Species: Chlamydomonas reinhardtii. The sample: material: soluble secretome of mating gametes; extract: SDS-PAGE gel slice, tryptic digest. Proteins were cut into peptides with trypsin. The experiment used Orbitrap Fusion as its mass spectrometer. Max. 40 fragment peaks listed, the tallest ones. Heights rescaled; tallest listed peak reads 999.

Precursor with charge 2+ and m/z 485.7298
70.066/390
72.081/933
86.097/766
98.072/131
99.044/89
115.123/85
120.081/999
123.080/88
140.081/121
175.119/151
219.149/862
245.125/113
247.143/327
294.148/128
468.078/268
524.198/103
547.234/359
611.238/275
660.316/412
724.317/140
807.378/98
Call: VFISDDM(ox)K (secure)
Formula: C42H67N9O15S
Cleavages seen: 4 of 7
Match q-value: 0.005
From protein: Heat shock protein 90B (HSP90B, A0A220IUF1)
Species: Chlamydomonas reinhardtii
Interpreted peaks: 72.081 [imm. V], 86.097 [imm. L/I], 120.081 [imm. F], 219.149 [a2], 247.143 [b2], 294.148 [y2], 524.198 [y4], 547.234 [y5-CH4SO], 611.238 [y5], 660.316 [y6-CH4SO], 724.317 [y6]